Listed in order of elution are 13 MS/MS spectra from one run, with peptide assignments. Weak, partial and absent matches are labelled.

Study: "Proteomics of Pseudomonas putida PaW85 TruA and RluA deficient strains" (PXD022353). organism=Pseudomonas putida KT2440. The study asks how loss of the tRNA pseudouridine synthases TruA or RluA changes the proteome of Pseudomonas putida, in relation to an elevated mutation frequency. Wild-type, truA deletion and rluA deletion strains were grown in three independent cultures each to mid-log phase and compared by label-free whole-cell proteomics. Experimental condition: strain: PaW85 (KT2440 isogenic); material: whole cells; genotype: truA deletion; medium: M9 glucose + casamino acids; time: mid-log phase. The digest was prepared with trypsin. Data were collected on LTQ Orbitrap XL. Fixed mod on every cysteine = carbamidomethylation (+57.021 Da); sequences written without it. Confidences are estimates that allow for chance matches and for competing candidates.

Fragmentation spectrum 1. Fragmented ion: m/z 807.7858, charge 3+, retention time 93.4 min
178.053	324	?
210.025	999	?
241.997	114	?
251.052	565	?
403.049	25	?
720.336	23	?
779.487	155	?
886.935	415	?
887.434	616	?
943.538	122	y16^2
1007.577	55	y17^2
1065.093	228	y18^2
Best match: YKDKLVLRPQEISNHPEVVR as its M+1 isotope (0.60)

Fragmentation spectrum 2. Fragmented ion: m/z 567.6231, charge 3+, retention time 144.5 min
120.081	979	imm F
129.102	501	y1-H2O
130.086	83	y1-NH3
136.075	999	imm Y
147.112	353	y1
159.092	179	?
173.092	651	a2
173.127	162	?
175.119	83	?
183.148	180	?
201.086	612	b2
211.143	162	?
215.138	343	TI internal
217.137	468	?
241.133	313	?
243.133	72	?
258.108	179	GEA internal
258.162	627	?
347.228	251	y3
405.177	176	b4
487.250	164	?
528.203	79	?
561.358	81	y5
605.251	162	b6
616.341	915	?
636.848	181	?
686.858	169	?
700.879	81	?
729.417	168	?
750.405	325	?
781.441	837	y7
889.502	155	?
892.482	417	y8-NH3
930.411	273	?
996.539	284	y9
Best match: AEFGEAVSQGYTITVK as its M+1 isotope (0.85); alternatively AEFGEGISQGYTITVK as its M+1 isotope (0.10)
Different peptides fit this precursor.
Molecular formula: C76H118N18O26
Monoisotopic mass: 1698.8465 Da
Matched intensity: 59%
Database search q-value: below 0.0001

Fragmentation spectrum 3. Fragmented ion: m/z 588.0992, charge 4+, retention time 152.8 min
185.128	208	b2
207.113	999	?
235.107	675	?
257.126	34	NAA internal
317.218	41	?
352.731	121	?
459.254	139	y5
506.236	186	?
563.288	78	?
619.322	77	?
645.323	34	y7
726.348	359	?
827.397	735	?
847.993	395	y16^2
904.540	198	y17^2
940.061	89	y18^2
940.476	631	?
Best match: LAVNAAITLERPLLVKGEPGTGK as its M+2 isotope (0.85)
Molecular formula: C105H183N29O31
Monoisotopic mass: 2346.3635 Da
Matched intensity: 22%
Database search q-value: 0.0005

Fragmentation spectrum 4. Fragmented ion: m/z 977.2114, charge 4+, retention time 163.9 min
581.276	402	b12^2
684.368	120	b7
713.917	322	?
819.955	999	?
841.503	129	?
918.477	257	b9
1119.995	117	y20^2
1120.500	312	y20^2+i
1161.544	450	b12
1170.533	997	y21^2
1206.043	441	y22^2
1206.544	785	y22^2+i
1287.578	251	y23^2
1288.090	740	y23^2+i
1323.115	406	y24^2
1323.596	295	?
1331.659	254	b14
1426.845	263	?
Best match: VKGNDAVYAAGDVAYATCDELGNHAVMSCQHAIALGR as its M+1 isotope (0.55)

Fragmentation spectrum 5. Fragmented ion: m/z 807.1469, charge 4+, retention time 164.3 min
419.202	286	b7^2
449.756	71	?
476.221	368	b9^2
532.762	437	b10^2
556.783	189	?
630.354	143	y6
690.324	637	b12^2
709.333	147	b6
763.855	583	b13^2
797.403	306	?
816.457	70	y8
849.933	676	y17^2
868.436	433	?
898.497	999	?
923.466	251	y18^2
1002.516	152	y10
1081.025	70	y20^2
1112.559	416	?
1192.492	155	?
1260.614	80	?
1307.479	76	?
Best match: RADTQHQGGLWEFPGGKVEEGESVEAALAR as its M+1 isotope (0.90)
Molecular formula: C139H214N42O47
Monoisotopic mass: 3223.5647 Da
Matched intensity: 58%
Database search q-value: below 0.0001

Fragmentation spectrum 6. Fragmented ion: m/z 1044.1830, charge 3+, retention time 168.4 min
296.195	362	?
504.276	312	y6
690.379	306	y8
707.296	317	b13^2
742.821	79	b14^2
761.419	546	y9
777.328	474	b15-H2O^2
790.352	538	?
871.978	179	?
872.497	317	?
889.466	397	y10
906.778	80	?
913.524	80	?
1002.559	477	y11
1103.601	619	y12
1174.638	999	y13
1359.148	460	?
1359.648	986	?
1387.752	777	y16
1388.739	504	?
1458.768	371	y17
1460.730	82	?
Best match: DVSATSM[+15.9949]KGNYNEASVAGGVATLQASVTGAAGK as its M+2 isotope (0.90)
Molecular formula: C129H214N38O50S
Monoisotopic mass: 3127.5092 Da
Matched intensity: 61%
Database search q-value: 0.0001

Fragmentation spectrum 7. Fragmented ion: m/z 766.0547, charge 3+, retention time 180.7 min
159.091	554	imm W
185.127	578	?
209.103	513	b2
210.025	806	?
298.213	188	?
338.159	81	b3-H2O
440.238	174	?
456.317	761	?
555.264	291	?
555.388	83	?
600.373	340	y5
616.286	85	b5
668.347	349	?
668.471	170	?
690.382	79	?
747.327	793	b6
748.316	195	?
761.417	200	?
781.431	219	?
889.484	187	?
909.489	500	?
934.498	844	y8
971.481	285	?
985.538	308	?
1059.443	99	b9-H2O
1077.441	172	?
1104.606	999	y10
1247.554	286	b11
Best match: HAFPYMWGSIGIGYNPEKVK as its M+2 isotope (0.90)
Molecular formula: C109H156N26O27S
Monoisotopic mass: 2293.1354 Da
Matched intensity: 45%
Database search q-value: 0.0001

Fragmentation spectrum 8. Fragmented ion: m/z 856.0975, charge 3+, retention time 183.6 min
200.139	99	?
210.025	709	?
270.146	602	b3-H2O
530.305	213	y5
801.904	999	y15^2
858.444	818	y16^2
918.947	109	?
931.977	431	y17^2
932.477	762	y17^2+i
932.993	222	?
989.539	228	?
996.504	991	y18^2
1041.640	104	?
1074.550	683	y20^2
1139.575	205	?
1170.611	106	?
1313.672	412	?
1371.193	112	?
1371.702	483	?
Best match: SSIEGVEFICANTDAQALKNIGAR as its M+2 isotope (0.90)
Molecular formula: C108H178N32O38S
Monoisotopic mass: 2563.2701 Da
Matched intensity: 66%
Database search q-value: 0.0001

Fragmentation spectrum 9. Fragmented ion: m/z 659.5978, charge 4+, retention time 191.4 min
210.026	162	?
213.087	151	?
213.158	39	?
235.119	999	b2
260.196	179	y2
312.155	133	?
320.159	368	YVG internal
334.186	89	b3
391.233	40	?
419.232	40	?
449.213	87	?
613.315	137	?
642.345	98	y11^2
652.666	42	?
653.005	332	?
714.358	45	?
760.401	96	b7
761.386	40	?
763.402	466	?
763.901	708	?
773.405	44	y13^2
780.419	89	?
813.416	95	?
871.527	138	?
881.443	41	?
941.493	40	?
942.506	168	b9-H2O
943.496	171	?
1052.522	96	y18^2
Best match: PHVPVTELSQYVGKELGHSEWLK as its M+2 isotope (0.75); alternatively PHVPVTELSQ[+0.9840]YVGKELGHSEWLK as its M+1 isotope (0.15)
Deamidation and a 13C precursor both add about 1 Da.

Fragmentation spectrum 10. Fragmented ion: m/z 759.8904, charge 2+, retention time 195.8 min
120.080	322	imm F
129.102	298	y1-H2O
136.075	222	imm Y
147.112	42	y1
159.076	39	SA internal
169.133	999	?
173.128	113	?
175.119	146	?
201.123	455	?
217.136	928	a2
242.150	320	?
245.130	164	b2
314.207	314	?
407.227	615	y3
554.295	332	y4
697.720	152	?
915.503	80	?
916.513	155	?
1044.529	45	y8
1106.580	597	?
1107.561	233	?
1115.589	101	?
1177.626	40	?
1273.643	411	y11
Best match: LMSAADYVIFPYK as its M+1 isotope (0.99)
Molecular formula: C73H108N14O19S
Monoisotopic mass: 1516.7636 Da
Matched intensity: 48%
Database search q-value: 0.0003

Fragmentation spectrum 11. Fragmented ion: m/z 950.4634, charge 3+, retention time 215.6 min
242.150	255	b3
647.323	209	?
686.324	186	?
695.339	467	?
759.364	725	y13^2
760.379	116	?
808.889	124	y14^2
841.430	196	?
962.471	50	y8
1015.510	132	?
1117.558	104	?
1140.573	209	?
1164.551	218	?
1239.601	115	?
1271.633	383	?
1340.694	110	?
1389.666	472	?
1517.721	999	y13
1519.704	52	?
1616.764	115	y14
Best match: LAGMEDGFGEILVPTEEVVEMRN[+0.9840]GQK (0.50)

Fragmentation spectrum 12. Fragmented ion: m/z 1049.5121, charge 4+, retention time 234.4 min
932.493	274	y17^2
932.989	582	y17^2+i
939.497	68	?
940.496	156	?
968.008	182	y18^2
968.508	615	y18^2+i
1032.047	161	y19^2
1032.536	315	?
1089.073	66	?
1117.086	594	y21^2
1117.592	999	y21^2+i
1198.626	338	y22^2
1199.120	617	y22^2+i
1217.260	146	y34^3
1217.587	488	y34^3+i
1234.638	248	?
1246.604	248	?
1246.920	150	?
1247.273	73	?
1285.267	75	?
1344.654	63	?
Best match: LTQDSPGASRDTDYGYAYGLQAGVIQDITDKASVELGYR as its M+1 isotope (0.35); alternatively LTQDSPGASRDTDYGYAYGLQAGVIQ[+0.9840]DITDKASVELGYR (0.15)
Deamidation and a 13C precursor both add about 1 Da.

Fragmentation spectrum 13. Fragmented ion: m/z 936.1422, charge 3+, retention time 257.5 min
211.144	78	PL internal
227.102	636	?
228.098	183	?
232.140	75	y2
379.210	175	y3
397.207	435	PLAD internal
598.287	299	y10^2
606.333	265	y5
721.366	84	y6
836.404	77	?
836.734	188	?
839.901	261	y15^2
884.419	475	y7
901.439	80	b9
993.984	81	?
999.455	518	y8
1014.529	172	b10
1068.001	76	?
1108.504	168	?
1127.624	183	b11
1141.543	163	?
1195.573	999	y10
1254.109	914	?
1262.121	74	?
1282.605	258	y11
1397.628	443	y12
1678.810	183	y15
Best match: GLDQGGPLYILPLADSPVDYDQVFGR as its M+1 isotope (0.90)
Molecular formula: C128H193N31O40
Monoisotopic mass: 2804.4021 Da
Matched intensity: 66%
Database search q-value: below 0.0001